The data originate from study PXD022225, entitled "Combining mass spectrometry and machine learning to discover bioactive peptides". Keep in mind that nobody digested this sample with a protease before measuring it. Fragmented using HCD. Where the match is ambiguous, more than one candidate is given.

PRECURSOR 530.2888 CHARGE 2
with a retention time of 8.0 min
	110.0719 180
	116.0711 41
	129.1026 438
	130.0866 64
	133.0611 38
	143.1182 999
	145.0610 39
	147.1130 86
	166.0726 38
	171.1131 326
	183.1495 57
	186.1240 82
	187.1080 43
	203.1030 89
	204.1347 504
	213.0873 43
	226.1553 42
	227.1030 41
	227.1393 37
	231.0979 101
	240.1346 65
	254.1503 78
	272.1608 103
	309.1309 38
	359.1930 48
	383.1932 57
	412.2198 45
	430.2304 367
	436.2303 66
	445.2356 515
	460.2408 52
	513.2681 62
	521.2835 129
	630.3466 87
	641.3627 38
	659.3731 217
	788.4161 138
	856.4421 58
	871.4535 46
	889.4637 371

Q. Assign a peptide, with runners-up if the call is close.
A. GITEKTPEGK (99%)

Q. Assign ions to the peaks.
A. 143.1182 is a2, 445.2356 is y8 2+, 204.1347 is y2, 129.1026 is y1-H2O, 889.4637 is y8, 430.2304 is y4, 171.1131 is b2, 659.3731 is y6, 788.4161 is y7, 521.2835 is prec-H2O 2+, 272.1608 is b3, 231.0979 is internal TE, 203.1030 is internal TE-CO, 630.3466 is b6, 147.1130 is y1, 186.1240 is y2-H2O, 254.1503 is b3-H2O, 436.2303 is y8-H2O 2+, 130.0866 is y1-NH3, 513.2681 is y5-H2O, 856.4421 is b8, 383.1932 is b4-H2O, 460.2408 is internal TEKT, 359.1930 is internal TEK, 871.4535 is y8-H2O, 412.2198 is y4-H2O, 213.0873 is internal TE-H2O, 187.1080 is y2-NH3, 227.1030 is internal PE, 641.3627 is y6-H2O

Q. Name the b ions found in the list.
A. b2, b3, b6 and b8.

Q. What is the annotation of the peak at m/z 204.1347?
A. m/z 204.1347 is y2: the last 2 residues (GK), charge 1+.

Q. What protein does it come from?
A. Perilipin-3 (Plin3, Q9DBG5), residues 428 to 437.

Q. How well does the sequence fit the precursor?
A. Calculated m/z 530.2877 implies an error of +2.1 ppm.